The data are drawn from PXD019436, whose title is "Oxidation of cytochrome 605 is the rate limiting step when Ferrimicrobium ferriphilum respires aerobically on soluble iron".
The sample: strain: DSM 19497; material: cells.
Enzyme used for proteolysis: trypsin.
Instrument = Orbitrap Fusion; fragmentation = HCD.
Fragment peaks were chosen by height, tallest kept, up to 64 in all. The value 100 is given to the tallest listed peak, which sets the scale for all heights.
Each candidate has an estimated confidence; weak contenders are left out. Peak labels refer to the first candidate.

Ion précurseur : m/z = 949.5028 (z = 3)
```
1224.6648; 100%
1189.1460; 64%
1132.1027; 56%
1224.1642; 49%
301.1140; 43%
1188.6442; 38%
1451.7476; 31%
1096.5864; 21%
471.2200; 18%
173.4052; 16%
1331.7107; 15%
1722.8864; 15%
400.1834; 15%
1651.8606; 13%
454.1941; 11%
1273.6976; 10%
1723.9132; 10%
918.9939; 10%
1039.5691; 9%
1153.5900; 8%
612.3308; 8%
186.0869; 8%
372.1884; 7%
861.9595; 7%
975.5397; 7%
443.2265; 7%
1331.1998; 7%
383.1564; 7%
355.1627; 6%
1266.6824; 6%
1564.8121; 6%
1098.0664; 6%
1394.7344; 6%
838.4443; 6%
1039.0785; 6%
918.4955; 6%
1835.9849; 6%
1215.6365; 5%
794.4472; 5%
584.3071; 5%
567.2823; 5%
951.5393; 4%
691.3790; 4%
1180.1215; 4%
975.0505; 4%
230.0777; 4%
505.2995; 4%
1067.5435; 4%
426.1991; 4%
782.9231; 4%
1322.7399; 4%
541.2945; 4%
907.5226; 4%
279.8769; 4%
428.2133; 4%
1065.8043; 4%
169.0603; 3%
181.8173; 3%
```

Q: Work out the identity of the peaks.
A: 505.30 y4, 691.38 y5, 838.44 y6, 951.54 y7, 1153.59 y9, 1266.68 y10, 1394.73 y11, 1451.75 y12, 782.92 y13^2, 1651.86 y14, 1722.89 y15, 861.96 y15^2, 1835.98 y16, 918.50 y16^2, 975.05 y17^2, 1039.08 y18^2, 1096.59 y19^2, 1132.10 y20^2, 1188.64 y21^2, 1224.16 y22^2, 1273.70 y23^2, 1331.20 y24^2, 186.09 b2, 301.11 b3, 400.18 b4, 471.22 b5, 584.31 b6, 1180.12 y21-NH3^2, 1215.64 y22-NH3^2, 169.06 b2-NH3, 383.16 b4-NH3, 454.19 b5-NH3, 567.28 b6-NH3, 372.19 a4, 443.23 a5, 230.08 internal ND, 428.21 internal IADQ, 918.99 y16^2 iso1, 1189.15 y21^2 iso1, 1224.66 y22^2 iso1, 1331.71 y24^2 iso1

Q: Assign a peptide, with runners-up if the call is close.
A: ANDVAIADQLLASIGQISDIFWETKK [almost certain, 98%]

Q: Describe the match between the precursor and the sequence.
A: Calculated m/z 949.5027 implies an error of +0.1 ppm.

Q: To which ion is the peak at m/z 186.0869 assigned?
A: m/z 186.0869 represents b2, namely the first 2 residues (AN), charge 1+.

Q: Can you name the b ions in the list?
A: b2, b3, b4, b5 and b6.

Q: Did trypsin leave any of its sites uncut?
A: Count: 1. Location: after K25.